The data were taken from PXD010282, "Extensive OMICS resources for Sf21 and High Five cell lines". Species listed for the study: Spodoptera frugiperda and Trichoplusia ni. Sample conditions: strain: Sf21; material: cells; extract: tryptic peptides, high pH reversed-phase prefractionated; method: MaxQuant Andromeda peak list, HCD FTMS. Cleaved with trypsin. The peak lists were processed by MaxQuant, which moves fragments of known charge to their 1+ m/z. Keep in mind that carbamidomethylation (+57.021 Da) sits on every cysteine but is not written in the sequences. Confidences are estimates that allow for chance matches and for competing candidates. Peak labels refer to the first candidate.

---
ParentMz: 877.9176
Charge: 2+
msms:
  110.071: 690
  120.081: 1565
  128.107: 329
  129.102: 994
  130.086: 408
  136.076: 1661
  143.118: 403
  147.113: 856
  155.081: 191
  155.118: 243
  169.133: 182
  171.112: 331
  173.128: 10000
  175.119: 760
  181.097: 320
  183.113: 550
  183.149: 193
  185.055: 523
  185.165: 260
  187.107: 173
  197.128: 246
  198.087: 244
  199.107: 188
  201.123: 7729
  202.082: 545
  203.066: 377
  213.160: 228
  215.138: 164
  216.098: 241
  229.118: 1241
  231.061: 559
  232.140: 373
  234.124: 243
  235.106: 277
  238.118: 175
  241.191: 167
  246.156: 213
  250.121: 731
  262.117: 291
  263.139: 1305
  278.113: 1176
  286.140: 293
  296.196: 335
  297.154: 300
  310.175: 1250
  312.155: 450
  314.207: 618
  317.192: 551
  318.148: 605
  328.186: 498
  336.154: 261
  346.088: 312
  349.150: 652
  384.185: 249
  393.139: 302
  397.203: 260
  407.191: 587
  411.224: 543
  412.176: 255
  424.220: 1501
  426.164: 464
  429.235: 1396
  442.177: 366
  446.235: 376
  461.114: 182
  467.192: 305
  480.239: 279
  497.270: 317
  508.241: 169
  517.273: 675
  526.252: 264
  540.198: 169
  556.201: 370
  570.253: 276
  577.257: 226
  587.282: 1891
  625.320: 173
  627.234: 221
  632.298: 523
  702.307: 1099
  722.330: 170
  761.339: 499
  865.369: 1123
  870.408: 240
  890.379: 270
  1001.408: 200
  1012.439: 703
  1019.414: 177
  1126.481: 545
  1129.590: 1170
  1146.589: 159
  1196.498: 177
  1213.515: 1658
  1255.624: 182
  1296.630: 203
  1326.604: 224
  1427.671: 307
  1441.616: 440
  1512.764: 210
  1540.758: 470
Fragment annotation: y1 +K = 147.113, y2 +Y = 310.175, y3 +N = 424.220, y4 +Y = 587.282, y5 +D = 702.307, y6 +Y = 865.369, y7 +F = 1012.439, y8 +N = 1126.481, y9 +S = 1213.515, y10 +I = 1326.604, y11 +D = 1441.616, b2 +TV = 201.123, b3 +L = 314.207, b4 +D = 429.235, y1-H2O = 129.102, y1-NH3 = 130.086, y3-NH3 = 407.191, y4-NH3 = 570.253, y9-NH3 = 1196.498, b2-H2O = 183.113, b3-H2O = 296.196, b4-H2O = 411.224, a2 = 173.128, internal VL-CO = 185.165, internal SN = 202.082, internal VL = 213.160, internal LD = 229.118, internal NF-CO = 234.124, internal NF = 262.117, internal YN = 278.113, internal VLD = 328.186, internal SNF = 349.150, internal DYN = 393.139, internal FYD = 426.164, internal YDYN = 556.201, immonium F = 120.081, immonium Y = 136.076
Best match: TVLDISNFYDYNYK
Match probability: 99%
Modifications: none
Chemical formula: C82H115N17O26
Mass error: +0.4 ppm
Matched intensity: 67%
Backbone bonds with an ion: 12 of 13
Protein's organism: Spodoptera frugiperda
Neutral mass: 1753.821 Da
Order taken from the database: T1-V2